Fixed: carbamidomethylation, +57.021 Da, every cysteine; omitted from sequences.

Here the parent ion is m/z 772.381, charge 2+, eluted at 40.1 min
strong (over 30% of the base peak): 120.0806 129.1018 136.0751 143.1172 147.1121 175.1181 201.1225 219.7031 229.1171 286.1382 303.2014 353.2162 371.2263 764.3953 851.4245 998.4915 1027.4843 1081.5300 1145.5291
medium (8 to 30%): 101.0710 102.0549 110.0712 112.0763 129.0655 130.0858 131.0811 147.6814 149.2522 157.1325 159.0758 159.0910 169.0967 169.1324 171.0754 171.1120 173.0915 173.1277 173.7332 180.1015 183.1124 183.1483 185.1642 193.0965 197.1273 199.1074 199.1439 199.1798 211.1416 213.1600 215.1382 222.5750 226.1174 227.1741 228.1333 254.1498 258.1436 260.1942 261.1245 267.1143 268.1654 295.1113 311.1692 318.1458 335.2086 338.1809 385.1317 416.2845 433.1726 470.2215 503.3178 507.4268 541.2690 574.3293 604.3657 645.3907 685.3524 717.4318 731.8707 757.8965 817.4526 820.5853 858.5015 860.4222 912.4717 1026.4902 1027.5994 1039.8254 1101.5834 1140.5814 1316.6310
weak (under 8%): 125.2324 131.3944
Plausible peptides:
  IDGIM[+15.9949]FSCTSLGVK (low, 50%)
  IDGLM[+15.9949]FSCTSLGVK (low, 50%)
Mass alone cannot separate the I and L versions.
Peak annotations for the leading candidate: {"147.1121": "y1", "303.2014": "y3", "416.2845": "y4", "503.3178": "y5", "604.3657": "y6", "764.3953": "y7", "851.4245": "y8", "998.4915": "y9", "1145.5291": "y10", "229.1171": "b2", "286.1382": "b3", "129.1018": "y1-H2O", "130.0858": "y1-NH3", "1081.5300": "y10-CH4SO", "201.1225": "a2", "258.1436": "a3", "318.1458": "int GIM[+15.9949]", "433.1726": "int DGIM[+15.9949]", "120.0806": "immonium F"}

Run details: Sample details: organism: Homo sapiens; material: ancient dental calculus; protein fraction: insoluble (GuHCl). Proteolysis: trypsin.